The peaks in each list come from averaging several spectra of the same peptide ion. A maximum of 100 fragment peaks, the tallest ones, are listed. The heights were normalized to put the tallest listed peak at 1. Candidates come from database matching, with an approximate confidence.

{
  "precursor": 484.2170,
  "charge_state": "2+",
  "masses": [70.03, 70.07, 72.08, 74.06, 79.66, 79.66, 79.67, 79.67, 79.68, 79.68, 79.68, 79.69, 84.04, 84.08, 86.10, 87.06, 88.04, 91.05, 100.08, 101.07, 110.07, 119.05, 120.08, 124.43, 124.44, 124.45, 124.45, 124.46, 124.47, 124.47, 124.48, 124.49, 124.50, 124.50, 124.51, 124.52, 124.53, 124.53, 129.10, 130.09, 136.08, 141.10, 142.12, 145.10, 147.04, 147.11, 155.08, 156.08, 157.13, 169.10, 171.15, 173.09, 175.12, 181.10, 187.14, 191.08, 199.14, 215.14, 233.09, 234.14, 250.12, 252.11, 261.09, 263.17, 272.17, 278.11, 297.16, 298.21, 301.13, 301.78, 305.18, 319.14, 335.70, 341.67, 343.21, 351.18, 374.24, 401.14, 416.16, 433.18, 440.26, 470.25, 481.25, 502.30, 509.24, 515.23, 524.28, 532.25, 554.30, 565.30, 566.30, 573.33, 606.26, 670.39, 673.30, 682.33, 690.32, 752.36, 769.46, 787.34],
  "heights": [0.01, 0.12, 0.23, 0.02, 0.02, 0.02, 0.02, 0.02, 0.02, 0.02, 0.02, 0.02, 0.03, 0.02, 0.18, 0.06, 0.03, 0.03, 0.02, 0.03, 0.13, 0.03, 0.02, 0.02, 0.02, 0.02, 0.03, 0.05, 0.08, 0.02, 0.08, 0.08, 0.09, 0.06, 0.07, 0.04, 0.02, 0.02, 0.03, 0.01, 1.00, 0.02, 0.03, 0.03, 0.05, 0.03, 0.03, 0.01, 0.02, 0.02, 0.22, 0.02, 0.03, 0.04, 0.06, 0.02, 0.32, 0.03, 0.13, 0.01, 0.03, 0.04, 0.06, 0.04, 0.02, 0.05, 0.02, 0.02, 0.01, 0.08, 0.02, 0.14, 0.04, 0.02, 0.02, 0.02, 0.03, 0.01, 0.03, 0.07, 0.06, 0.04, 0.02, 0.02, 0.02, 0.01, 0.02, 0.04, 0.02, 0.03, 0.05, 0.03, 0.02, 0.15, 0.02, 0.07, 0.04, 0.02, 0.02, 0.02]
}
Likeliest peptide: YNGTVNHY
ID confidence: 99%
Modified residues: none | Formula: C43H58N12O14 | Matched intensity: 36% | Cleavages seen: 4 of 7 | Protein match: NADH-quinone oxidoreductase subunit G (nuoG, P33602)
Assigned peaks:
  136.08 imm. Y
  72.08 imm. V
  319.14 y2
  110.07 imm. H
  433.18 y3
  261.09 b2-NH3
  87.06 imm. N
  278.11 b2
  690.32 y6
  532.25 y4
  250.12 a2
  416.16 y3-NH3
  74.06 imm. T
  787.34 y7-NH3
  351.18 internal-VNH
  673.30 y6-NH3
  301.13 y2-H2O
  515.23 y4-NH3

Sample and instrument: Sample species: Escherichia coli. Spectra were acquired by HCD fragmentation.